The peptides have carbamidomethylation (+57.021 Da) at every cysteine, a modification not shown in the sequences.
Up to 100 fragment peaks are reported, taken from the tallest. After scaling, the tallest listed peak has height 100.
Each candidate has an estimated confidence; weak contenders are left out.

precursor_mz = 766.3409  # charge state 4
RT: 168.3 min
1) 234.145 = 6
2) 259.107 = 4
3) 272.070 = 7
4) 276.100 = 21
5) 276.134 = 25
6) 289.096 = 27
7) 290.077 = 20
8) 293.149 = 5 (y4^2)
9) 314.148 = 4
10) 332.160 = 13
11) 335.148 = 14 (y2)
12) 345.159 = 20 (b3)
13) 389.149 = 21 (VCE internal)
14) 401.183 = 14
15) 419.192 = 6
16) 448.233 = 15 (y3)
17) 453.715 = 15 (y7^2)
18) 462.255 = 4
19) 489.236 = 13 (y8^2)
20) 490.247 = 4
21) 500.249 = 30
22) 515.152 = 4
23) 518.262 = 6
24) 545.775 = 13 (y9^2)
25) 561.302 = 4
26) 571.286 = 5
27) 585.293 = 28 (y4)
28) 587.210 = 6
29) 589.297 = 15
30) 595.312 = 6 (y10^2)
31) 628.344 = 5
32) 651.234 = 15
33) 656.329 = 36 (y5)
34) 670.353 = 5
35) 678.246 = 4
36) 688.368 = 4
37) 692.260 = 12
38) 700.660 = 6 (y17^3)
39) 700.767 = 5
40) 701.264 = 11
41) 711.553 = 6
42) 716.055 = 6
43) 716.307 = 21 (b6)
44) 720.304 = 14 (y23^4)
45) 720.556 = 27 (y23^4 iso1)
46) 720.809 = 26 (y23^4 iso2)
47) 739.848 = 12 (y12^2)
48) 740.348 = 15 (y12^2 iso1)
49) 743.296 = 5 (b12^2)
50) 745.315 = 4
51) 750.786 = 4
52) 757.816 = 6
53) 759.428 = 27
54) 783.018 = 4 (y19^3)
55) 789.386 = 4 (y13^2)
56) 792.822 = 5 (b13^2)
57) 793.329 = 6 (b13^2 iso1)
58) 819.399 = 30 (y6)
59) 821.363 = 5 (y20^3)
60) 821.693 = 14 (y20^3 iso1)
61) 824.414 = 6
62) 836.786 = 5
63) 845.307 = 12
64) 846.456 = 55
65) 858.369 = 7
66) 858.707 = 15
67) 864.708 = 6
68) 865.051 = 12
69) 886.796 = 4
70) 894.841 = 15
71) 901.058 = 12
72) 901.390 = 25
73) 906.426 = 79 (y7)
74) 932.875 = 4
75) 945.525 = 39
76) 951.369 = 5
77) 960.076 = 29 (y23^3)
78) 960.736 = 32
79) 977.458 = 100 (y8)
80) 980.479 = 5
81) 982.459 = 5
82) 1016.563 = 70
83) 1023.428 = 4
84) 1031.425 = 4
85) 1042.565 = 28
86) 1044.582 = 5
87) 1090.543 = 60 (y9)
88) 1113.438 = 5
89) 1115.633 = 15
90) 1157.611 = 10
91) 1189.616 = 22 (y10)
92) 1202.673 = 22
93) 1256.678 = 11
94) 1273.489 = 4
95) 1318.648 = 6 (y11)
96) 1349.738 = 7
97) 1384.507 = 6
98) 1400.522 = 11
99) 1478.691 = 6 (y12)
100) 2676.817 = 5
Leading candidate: AICQQDSCHQEQVCEVIASYAHLCR, confident
Chemical formula: C124H196N40O43S4
Explained intensity: 46%
Neutral mass: 3061.334 Da
Stretches of unproven order: A1-I2, S7-C8, H9-Q12, C24-R25

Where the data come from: The sample under study is from Homo sapiens. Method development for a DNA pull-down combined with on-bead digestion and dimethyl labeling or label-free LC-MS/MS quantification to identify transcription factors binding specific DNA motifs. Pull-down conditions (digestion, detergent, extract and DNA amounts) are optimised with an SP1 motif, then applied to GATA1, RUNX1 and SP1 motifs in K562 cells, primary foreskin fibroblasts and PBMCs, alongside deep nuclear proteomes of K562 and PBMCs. Conditions of this sample: material: peripheral blood mononuclear cell nuclear extract; treatment: none (nuclear proteome); extract: nuclear extract, FASP digest; method: label-free, SAX fractionation; fraction: SAX pH 5. MS/MS fragmentation: HCD.